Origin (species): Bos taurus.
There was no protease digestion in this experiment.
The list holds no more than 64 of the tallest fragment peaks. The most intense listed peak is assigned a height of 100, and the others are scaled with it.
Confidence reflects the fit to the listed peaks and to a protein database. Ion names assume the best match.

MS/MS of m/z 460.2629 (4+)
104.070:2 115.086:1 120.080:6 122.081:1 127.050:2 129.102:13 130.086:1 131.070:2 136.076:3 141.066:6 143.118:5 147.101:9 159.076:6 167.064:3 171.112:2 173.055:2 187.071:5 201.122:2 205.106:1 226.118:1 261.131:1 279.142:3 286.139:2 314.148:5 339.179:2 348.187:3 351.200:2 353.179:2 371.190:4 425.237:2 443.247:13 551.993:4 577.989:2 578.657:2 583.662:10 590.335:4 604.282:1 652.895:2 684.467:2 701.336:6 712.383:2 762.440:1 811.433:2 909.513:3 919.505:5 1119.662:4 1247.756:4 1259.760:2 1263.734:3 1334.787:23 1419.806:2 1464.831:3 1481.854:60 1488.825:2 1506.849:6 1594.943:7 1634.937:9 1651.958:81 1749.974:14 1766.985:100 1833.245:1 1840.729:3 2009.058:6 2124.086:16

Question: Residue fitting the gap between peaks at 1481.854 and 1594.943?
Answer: Difference 113.089, in line with leucine or isoleucine (L/I) (residue mass 113.084).

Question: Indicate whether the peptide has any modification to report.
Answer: The answer is no.

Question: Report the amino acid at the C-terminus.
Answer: That is lysine (K).

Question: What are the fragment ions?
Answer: immonium F (120.080) | y1-H2O (129.102) | y1-NH3 (130.086) | internal GL-CO (143.118) | a2 (159.076) | internal GL (171.112) | internal DG (173.055) | b2 (187.071) | internal IS (201.122) | internal DGL (286.139) | y3 (348.187) | y9 (1119.662) | y10 (1247.756) | y11 (1334.787) | y12-NH3 (1464.831) | y12 (1481.854) | y13 (1594.943) | y14-NH3 (1634.937) | y14 (1651.958) | y15-NH3 (1749.974) | y15 (1766.985)

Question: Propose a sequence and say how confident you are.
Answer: {"ADGLFSKFRKNLISNK": "99%"}

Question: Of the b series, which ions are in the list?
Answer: b2.

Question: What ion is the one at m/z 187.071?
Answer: What appears at m/z 187.071 is b2, namely the first 2 residues (AD), charge 1+.

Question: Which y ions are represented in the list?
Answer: y3, y9, y10, y11, y12, y13, y14 and y15.